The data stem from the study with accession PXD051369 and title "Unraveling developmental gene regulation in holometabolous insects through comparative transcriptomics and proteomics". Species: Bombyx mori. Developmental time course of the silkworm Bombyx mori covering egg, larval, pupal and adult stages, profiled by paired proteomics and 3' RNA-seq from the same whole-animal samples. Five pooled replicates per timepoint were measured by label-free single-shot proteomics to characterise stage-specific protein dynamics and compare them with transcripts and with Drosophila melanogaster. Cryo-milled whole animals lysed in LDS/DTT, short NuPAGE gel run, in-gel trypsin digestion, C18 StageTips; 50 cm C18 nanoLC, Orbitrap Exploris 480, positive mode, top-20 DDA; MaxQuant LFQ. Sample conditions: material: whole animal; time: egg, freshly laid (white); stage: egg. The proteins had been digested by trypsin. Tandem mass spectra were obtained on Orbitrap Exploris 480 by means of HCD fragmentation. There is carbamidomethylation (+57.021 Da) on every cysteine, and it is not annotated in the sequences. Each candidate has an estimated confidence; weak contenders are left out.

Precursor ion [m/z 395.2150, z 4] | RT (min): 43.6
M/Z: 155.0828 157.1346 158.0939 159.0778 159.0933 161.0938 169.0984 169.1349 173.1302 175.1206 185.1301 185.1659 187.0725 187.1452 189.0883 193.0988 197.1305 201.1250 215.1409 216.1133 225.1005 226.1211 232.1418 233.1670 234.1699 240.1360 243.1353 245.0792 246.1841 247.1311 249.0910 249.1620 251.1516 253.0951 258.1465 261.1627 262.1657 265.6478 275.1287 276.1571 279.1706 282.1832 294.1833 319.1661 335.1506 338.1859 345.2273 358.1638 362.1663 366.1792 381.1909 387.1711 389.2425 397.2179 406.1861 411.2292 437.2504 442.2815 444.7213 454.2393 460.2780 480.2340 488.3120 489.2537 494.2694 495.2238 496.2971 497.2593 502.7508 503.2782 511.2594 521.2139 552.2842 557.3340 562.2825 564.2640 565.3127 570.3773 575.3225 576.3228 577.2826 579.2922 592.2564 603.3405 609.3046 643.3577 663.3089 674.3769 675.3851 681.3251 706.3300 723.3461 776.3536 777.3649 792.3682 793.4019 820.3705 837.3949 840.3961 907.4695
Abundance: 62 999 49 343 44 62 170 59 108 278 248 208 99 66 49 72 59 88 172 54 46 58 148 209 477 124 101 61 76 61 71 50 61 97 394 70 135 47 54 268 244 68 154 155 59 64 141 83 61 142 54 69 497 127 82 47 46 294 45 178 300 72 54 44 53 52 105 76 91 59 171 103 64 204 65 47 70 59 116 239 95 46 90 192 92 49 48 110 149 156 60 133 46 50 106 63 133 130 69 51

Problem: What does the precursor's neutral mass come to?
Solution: Evaluating 4 × (m/z − 1.00728) gives 1576.831 Da.

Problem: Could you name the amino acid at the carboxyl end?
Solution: K, lysine.

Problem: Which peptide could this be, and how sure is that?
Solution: AIKDHLDNNPALEK
ID confidence: confident, 99%

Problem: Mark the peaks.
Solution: 157.13 -> a2; 185.13 -> b2; 258.15 -> y2-H2O; 276.16 -> y2; 279.17 -> y5^2; 282.18 -> internal PAL; 366.18 -> internal DHL; 381.19 -> internal KDH; 389.24 -> y3; 397.22 -> b7^2; 411.23 -> b4-NH3; 454.24 -> b8^2; 460.28 -> y4; 502.75 -> b9-NH3^2; 511.26 -> b9^2; 557.33 -> y5; 565.31 -> b5; 907.47 -> b8